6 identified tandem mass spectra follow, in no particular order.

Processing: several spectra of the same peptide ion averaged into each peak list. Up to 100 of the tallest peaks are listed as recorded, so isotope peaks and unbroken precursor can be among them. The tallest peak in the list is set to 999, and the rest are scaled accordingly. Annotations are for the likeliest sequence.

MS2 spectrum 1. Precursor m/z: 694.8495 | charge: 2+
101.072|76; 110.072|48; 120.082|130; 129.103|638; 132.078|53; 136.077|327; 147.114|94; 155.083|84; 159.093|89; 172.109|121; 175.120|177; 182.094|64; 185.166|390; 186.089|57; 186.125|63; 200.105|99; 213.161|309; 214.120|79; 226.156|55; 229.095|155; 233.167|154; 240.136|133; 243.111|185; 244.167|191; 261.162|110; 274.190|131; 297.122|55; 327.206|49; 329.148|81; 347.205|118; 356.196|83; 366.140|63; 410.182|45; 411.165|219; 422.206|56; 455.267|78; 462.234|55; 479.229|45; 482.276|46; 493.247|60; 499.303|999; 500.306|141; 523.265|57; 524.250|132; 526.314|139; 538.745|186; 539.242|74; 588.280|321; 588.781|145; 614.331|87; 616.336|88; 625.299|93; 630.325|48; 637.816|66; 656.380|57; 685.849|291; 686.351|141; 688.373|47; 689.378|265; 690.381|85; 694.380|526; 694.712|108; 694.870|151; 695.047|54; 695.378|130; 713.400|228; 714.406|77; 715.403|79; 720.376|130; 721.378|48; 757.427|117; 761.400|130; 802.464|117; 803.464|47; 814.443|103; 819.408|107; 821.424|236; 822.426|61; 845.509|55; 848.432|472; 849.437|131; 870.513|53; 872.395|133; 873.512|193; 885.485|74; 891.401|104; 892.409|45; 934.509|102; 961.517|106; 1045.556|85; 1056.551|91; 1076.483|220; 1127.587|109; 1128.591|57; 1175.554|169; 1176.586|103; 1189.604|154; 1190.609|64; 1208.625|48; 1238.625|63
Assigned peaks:
175.120 y1 +R
499.303 y4 +PNI
614.331 y5 +D
761.400 y6 +F
848.432 y7 +S
961.517 y8 +I
1189.604 y11 +GGN
200.105 b2 +QA
482.276 y4-NH3
182.094 b2-H2O
297.122 b4-NH3
410.182 b5-H2O
411.165 b5-NH3
523.265 b6-H2O
524.250 b6-NH3
872.395 b9-H2O
101.072 a1
172.109 a2
685.849 precursor-H2O++
186.089 int(AGG)
229.095 int(GGN)
462.234 int(NISF)
120.082 Imm-F
500.306 y4 M+1
686.351 precursor-H2O++ M+1
849.437 y7 M+1
1190.609 y11 M+1
Assignment: QAGGNISFDPNIR (0.99)
Theoretical neutral mass: 1387.6844 Da

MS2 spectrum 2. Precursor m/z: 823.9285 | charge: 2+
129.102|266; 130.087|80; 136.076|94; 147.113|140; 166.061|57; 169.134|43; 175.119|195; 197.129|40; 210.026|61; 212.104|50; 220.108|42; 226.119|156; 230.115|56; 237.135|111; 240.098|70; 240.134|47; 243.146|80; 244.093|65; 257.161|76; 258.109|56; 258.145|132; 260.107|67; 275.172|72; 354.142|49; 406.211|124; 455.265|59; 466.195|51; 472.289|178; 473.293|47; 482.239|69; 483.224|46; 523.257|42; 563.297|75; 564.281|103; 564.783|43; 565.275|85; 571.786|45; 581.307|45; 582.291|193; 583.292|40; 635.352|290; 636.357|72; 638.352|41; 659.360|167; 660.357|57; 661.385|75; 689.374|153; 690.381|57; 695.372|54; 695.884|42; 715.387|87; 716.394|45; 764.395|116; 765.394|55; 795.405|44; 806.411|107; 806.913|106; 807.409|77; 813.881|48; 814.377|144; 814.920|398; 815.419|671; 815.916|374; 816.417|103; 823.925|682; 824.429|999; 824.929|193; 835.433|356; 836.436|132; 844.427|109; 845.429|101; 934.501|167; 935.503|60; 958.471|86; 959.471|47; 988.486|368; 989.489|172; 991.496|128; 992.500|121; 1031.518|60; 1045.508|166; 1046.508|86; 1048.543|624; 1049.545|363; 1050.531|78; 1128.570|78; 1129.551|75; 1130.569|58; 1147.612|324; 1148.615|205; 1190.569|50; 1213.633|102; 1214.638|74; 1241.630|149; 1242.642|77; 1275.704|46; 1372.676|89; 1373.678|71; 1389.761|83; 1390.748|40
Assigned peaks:
175.119 y1 +R
472.289 y4 +PSL
635.352 y5 +Y
764.395 y6 +E
835.433 y7 +A
934.501 y8 +V
1048.543 y9 +N
1147.612 y10 +V
1275.704 y11 +K
638.352 y11++
1389.761 y12 +N
695.372 y12++
258.109 b2 +QE
455.265 y4-NH3
1031.518 y9-NH3
240.098 b2-H2O
354.142 b3-H2O
482.239 b4-H2O
483.224 b4-NH3
581.307 b5-H2O
582.291 b5-NH3
795.405 b7-NH3
230.115 a2
814.920 precursor-H2O++
815.419 precursor-NH3++
823.925 precursor++
243.146 int(NK)
244.093 int(EN)
136.076 Imm-Y
473.293 y4 M+1
583.292 b5-NH3 M+1
636.357 y5 M+1
695.884 y12++ M+1
765.394 y6 M+1
815.916 precursor-NH3++ M+1
816.417 precursor-NH3++ M+2
824.429 precursor++ M+1
824.929 precursor++ M+2
836.436 y7 M+1
935.503 y8 M+1
1049.545 y9 M+1
1050.531 y9 M+2
1148.615 y10 M+1
1390.748 y12 M+1
Assignment: QENKVNVAEYPSLR (0.99)
Theoretical neutral mass: 1645.8424 Da; Protein match: Probable D,D-dipeptide-binding periplasmic protein DdpA (ddpA, P76128); Species: Escherichia coli

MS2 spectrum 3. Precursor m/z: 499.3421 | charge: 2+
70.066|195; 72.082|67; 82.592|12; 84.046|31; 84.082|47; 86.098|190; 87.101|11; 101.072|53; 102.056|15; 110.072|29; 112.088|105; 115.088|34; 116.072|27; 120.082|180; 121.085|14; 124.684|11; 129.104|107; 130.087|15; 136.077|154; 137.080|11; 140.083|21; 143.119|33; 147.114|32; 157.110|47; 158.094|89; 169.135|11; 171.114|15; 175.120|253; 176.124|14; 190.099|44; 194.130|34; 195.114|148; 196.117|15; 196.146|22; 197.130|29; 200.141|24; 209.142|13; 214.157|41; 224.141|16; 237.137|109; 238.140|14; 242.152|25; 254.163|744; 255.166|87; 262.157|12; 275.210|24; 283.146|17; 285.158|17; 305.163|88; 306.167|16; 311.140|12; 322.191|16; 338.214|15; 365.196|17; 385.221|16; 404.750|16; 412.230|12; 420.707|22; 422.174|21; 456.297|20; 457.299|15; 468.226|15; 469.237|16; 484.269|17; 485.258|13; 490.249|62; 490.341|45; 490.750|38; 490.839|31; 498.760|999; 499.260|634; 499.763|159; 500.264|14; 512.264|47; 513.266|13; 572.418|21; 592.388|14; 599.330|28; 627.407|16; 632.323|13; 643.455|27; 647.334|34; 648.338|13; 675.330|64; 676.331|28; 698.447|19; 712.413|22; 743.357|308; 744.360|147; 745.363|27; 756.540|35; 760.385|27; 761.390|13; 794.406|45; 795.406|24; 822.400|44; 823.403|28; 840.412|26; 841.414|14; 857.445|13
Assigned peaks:
147.114 y1 +K
275.210 y2 +K
572.418 y5 +ALI
643.455 y6 +A
756.540 y7 +L
242.152 b2 +QI
129.104 y1-H2O
130.087 y1-NH3
224.141 b2-H2O
338.214 b3-NH3
592.388 b6-H2O
101.072 a1
214.157 a2
490.341 precursor-H2O++
84.046 Imm-Q-NH3
84.082 Imm-K-NH3
86.098 Imm-L/I
87.101 Imm-L/I M+1
490.839 precursor-H2O++ M+1
Assignment: QILAALIKK (0.90)
Theoretical neutral mass: 996.6696 Da; Protein match: Uxu operon transcriptional regulator (uxuR, P39161); Species: Escherichia coli

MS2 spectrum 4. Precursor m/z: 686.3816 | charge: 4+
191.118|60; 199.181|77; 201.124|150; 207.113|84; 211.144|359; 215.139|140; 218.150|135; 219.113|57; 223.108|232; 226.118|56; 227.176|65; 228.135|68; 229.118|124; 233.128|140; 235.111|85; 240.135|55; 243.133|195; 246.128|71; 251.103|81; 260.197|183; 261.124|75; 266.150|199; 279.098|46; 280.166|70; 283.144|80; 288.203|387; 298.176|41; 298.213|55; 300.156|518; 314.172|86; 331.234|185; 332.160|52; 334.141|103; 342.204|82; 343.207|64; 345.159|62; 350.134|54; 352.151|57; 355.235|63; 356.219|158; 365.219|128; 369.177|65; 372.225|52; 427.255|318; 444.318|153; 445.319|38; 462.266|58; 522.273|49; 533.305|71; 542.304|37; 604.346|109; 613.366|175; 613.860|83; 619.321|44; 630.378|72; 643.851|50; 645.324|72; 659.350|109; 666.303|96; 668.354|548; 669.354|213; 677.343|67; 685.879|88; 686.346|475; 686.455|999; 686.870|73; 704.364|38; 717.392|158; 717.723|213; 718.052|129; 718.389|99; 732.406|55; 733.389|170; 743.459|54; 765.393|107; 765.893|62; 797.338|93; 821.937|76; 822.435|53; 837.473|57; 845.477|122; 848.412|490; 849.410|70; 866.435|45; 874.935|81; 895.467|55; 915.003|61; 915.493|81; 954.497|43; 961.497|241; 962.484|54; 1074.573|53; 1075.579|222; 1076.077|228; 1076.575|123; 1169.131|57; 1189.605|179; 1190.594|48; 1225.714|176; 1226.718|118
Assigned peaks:
218.150 y2 +AK
331.234 y3 +L
280.166 y5++ +VE
630.378 y6 +A
743.459 y7 +L
372.225 y7++
1225.714 y12
613.366 y12++
533.305 y15+++ +LMK
915.003 y17++ +C(+57.02)A
1075.579 y20++ +PSH
717.392 y20+++
211.144 b2 +PL
1074.573 b10
201.124 y2-NH3
542.304 y5-NH3
604.346 y12-H2O++
240.135 int(PAA)
300.156 int(AVE)
314.172 int(ELA)
342.204 int(VEL)
345.159 int(C(+57.02)AL)
666.303 int(PSHC(+57.02)AL)
613.860 y12++ M+1
717.723 y20+++ M+1
718.052 y20+++ M+2
718.389 y20+++ M+3
915.493 y17++ M+1
1076.077 y20++ M+1
1076.575 y20++ M+2
1226.718 y12 M+1
Assignment: PLPVSVPSHC(+57.02)ALMKPAADKLAVELAK (0.90)
Theoretical neutral mass: 2741.4972 Da; Protein match: Malonyl CoA-acyl carrier protein transacylase (fabD, P0AAI9); Species: Escherichia coli

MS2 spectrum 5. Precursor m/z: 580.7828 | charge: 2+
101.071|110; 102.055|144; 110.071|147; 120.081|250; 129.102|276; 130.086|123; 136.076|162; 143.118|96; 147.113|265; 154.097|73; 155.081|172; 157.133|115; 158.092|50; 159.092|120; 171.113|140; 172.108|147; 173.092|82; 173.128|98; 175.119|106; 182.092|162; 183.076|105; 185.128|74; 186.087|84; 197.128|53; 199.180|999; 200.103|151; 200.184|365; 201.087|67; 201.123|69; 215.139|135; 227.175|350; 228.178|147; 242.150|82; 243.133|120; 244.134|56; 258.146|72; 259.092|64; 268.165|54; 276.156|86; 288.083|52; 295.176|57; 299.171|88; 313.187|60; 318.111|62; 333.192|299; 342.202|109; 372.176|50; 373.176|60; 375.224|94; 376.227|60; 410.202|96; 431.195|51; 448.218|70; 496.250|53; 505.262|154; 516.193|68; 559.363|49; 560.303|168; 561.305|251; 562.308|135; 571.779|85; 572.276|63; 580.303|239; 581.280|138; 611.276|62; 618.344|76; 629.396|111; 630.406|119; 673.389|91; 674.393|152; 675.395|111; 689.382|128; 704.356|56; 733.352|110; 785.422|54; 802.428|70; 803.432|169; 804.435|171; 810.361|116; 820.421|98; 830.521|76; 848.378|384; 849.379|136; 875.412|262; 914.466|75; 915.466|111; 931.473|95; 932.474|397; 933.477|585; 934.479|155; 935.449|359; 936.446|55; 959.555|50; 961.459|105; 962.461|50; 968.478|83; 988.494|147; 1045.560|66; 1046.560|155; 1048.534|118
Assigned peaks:
147.113 y1 +K
333.192 y2 +W
448.218 y3 +D
561.305 y4 +L
733.352 y6 +GD
848.378 y7 +N(+0.98)
961.459 y8 +I
200.103 b2 +QA
313.187 b3 +I
129.102 y1-H2O
130.086 y1-NH3
431.195 y3-NH3
182.092 b2-H2O
183.076 b2-NH3
295.176 b3-H2O
410.202 b4-H2O
810.361 b8-H2O
101.071 a1
172.108 a2
571.779 precursor-H2O++
288.083 int(N(+0.98)GD)
159.092 Imm-W
562.308 y4 M+1
572.276 precursor-H2O++ M+1
849.379 y7 M+1
962.461 y8 M+1
Assignment: QAIN(+0.98)GDLDWK (0.99)
Theoretical neutral mass: 1159.5510 Da; Protein match: Fatty acid oxidation complex subunit alpha (fadB, P21177); Species: Escherichia coli

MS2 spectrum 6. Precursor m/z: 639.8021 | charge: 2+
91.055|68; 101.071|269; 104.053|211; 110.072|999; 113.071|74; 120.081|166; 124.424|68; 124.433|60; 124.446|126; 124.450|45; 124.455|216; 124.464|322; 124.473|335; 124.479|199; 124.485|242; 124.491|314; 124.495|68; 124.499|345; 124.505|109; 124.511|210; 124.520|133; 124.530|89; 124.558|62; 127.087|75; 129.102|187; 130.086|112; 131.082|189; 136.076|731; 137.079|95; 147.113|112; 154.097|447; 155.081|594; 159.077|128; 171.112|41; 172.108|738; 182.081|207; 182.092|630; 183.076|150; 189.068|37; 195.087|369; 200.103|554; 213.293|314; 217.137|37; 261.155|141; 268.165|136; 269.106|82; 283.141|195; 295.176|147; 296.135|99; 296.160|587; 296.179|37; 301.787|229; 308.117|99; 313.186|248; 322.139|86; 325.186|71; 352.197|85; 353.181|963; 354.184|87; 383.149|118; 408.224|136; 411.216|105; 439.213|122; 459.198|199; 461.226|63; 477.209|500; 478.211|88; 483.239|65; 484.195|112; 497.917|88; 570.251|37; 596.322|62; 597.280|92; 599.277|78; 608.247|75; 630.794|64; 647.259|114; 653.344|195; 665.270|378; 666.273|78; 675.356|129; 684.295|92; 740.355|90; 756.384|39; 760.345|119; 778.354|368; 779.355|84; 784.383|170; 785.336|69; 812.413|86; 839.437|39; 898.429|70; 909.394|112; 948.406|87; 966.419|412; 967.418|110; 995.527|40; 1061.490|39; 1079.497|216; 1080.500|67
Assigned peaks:
182.081 y1 +Y
477.209 y4 +HGT
608.247 y5 +M
665.270 y6 +G
778.354 y7 +L
909.394 y8 +M
966.419 y9 +G
1079.497 y10 +L
200.103 b2 +QA
313.186 b3 +L
322.139 y3-H2O
459.198 y4-H2O
647.259 y6-H2O
760.345 y7-H2O
948.406 y9-H2O
1061.490 y10-H2O
182.092 b2-H2O
183.076 b2-NH3
295.176 b3-H2O
296.160 b3-NH3
352.197 b4-H2O
353.181 b4-NH3
483.239 b5-H2O
596.322 b6-H2O
653.344 b7-H2O
784.383 b8-H2O
461.226 b9-H2O++
101.071 a1
172.108 a2
630.794 precursor-H2O++
131.082 int(GT-CO)
159.077 int(GT)
171.112 int(LG)
189.068 int(GM)
195.087 int(HG)
269.106 int(MH)
296.135 int(HGT)
383.149 int(GMHG)
439.213 int(LGMH)
104.053 Imm-M
110.072 Imm-H
136.076 Imm-Y
137.079 Imm-Y M+1
296.179 b3-H2O M+1
354.184 b4-NH3 M+1
478.211 y4 M+1
666.273 y6 M+1
779.355 y7 M+1
967.418 y9 M+1
1080.500 y10 M+1
Assignment: QALGMLGMHGTY (0.99)
Theoretical neutral mass: 1277.5897 Da; Protein match: Acetolactate synthase isozyme 3 large subunit (ilvI, P00893); Species: Escherichia coli

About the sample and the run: The biological source of the sample is Escherichia coli. Ion dissociation was performed by HCD.